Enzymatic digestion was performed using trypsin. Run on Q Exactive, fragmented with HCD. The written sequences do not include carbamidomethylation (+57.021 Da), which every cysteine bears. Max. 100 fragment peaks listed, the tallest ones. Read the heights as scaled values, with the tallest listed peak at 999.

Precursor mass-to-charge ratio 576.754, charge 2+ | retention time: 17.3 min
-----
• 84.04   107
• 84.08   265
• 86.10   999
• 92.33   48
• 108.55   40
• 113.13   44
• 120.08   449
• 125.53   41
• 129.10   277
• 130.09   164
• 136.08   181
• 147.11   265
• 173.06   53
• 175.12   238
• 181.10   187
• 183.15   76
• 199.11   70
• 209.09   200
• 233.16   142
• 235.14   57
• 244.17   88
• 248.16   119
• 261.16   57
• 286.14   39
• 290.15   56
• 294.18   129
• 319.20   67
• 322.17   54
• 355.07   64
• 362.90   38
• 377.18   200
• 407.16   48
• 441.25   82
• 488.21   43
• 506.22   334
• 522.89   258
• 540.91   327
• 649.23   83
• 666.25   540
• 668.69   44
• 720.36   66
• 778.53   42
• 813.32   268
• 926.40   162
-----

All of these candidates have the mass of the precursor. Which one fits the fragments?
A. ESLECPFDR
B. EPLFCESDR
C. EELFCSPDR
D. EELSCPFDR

B, peptide EPLFCESDR. A count of matched b and y ions gives 2 for A, 8 for B, 2 for C and 2 for D.

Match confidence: very strong, 99%
Assigned peaks: 84.04 -> imm E-H2O; 86.10 -> imm L/I; 120.08 -> imm F; 175.12 -> y(1); 199.11 -> a(2); 209.09 -> b(2)-H2O; 233.16 -> internal-LF-CO; 261.16 -> internal-LF; 290.15 -> y(2); 322.17 -> b(3)-H2O; 377.18 -> y(3); 407.16 -> y(6)(2+); 488.21 -> y(4)-H2O; 506.22 -> y(4); 649.23 -> y(5)-NH3; 666.25 -> y(5); 813.32 -> y(6); 926.40 -> y(7)